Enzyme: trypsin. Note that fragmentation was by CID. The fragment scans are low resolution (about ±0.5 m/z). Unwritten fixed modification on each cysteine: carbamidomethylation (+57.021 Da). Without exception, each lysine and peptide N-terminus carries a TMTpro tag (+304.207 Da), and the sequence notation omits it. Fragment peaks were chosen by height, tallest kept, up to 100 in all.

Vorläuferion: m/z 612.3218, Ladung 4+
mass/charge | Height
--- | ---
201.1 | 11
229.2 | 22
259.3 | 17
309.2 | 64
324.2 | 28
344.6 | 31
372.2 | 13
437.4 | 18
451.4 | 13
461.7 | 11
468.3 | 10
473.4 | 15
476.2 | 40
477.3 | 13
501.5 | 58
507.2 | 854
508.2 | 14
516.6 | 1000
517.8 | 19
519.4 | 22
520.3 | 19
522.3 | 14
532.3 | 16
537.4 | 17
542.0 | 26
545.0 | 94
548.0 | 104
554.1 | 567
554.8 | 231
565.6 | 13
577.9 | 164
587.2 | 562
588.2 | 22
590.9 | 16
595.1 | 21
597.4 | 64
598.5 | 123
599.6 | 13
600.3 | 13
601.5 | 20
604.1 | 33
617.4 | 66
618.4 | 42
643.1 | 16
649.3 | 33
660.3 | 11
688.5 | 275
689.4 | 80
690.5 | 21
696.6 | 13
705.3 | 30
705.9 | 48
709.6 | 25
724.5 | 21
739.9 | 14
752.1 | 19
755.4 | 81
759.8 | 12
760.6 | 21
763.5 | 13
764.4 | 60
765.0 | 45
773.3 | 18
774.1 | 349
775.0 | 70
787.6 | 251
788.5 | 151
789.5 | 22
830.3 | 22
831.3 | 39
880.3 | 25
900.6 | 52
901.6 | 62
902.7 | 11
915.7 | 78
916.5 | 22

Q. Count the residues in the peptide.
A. Residue count: 17.

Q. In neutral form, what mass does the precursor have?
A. Take the m/z, subtract 1.00728, multiply what remains by 4, and you get 2445.258 Da.

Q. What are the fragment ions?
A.
| m/z | ion |
|---|---|
| 617.4 | y5 |
| 309.2 | y5(2+) |
| 688.5 | y6 |
| 787.6 | y7 |
| 900.6 | y8 |
| 519.4 | y9(2+) |
| 597.4 | b2 |
| 548.0 | b6(2+) |
| 705.3 | b8(2+) |
| 774.1 | b9(2+) |
| 516.6 | b9(3+) |
| 554.1 | b10(3+) |
| 587.2 | b11(3+) |
| 915.7 | b12(2+) |
| 689.4 | y6 13C |
| 788.5 | y7 13C |

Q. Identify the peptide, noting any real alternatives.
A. YEPERDEWHLVAPMLTR, very strong, 99%

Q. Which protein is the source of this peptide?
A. Kelch-like ECH-associated protein 1 (KEAP1, Q14145), residues 443 to 459.